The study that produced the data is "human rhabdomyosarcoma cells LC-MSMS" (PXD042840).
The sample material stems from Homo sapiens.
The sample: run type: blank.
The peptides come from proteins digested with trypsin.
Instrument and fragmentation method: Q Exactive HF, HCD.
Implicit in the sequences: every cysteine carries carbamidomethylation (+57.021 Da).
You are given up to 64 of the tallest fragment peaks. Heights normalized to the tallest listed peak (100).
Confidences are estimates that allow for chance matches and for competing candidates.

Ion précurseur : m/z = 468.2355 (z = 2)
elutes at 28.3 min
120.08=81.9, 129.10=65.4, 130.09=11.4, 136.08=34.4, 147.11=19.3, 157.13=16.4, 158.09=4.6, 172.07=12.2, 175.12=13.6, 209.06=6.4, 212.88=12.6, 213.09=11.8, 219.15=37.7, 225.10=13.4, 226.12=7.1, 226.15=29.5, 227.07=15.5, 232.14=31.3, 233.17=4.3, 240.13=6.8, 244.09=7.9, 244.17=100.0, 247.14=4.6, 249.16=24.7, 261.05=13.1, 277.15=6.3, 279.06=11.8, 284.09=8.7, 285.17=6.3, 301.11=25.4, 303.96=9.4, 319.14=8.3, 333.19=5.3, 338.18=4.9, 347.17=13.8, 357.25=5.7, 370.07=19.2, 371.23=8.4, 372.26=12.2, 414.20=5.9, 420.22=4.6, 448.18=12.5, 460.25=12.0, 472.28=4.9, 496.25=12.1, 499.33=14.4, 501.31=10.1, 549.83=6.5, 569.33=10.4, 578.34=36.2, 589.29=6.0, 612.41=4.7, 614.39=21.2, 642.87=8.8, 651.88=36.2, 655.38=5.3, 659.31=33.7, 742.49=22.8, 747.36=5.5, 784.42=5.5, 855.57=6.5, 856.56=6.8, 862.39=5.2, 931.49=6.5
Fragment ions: imm Y at 136.08 | y1-NH3 at 158.09 | y1 at 175.12 | y2 at 232.14 | a2 at 249.16 | b2 at 277.15 | y3 at 333.19 | y4 at 496.25 | y5 at 659.31
Top candidate: YLYYTGR
Estimated probability: 99%
Mods: none
Monoisotopic mass: 934.4549 Da
Precursor mass error: +1.7 ppm
Share of listed intensity explained: 16%
Cleavages seen: 5 of 6
Protein: 26S proteasome non-ATPase regulatory subunit 3 (PSMD3, O43242)
Protein positions: 288-294
Neutral mass: 934.456 Da